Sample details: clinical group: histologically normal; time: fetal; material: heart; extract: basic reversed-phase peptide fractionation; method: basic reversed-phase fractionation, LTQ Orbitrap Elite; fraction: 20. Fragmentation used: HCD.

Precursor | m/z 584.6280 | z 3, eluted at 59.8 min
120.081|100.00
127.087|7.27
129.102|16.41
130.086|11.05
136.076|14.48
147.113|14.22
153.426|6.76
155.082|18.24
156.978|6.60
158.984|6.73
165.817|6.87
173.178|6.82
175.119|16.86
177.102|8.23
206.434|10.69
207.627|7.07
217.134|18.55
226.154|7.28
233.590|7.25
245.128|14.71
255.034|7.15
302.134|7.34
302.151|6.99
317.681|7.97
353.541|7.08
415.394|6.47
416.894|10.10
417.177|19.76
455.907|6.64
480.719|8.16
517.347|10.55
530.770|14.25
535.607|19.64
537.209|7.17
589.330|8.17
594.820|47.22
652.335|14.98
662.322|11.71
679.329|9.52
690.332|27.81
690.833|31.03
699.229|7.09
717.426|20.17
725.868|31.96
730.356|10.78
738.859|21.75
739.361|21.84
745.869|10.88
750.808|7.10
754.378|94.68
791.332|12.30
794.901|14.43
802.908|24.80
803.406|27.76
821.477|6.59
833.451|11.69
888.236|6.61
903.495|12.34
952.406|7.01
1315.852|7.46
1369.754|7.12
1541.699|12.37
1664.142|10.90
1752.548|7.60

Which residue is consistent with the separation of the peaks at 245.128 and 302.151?
The gap amounts to 57.023; the matching residue is glycine (G) at residue mass 57.021.

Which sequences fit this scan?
{"FPGFDERADAETLRK": 0.99}

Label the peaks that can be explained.
m/z 120.081: Imm-F
m/z 754.378: y13²⁺
m/z 594.820: y10²⁺
m/z 725.868: y12²⁺
m/z 803.406: y14²⁺ 13C
m/z 802.908: y14²⁺
m/z 717.426: y6
m/z 417.177: int(PGFD)
m/z 535.607: y14³⁺
m/z 217.134: a2
m/z 155.082: int(PG)
m/z 129.102: y1-H2O
m/z 652.335: y11²⁺
m/z 245.128: b2
m/z 147.113: y1
m/z 903.495: y8
m/z 130.086: y1-NH3
m/z 745.869: y13-NH3²⁺
m/z 517.347: y4
m/z 302.134: int(AET)
m/z 127.087: int(PG-CO)
m/z 302.151: b3